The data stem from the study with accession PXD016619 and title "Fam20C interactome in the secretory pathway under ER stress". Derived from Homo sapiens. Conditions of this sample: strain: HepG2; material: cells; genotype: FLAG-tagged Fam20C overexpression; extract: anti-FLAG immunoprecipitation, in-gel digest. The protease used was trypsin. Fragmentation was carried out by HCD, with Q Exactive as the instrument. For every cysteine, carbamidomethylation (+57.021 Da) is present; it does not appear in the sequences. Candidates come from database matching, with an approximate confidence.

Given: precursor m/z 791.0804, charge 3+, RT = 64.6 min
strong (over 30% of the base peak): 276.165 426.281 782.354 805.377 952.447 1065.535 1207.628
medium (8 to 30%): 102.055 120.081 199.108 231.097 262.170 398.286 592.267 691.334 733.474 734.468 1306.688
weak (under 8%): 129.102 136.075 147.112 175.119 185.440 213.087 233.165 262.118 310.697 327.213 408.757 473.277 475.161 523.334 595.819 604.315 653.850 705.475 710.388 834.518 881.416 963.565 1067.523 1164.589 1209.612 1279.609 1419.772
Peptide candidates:
* RVAVPPLTEEDVLFNVNSDTR [0.99]
Modifications: none; Formula: C103H167N29O35; Calculated monoisotopic mass: 2370.2179 Da; Intensity explained: 85%; Protein match: Extracellular serine/threonine protein kinase FAM20C (FAM20C, Q8IXL6); Organism: Homo sapiens; Measured neutral mass: 2370.219 Da; Order not fixed by the main ion series: R1-A3, N17-D19
Peak assignments: [(175.119, "y1"), (276.165, "y2"), (592.267, "y5"), (691.334, "y6"), (805.377, "y7"), (952.447, "y8"), (1065.535, "y9"), (1164.589, "y10"), (1279.609, "y11"), (327.213, "b3"), (426.281, "b4"), (523.334, "b5"), (262.170, "b5++"), (310.697, "b6++"), (733.474, "b7"), (834.518, "b8"), (963.565, "b9"), (1207.628, "b11"), (604.315, "b11++"), (1306.688, "b12"), (653.850, "b12++"), (1419.772, "b13"), (710.388, "b13++"), (120.081, "b2-NH3++"), (408.757, "b8-H2O++"), (473.277, "b9-H2O++"), (398.286, "a4"), (705.475, "a7"), (213.087, "internal TE-H2O"), (231.097, "internal TE"), (262.118, "internal FN"), (102.055, "imm(E)")]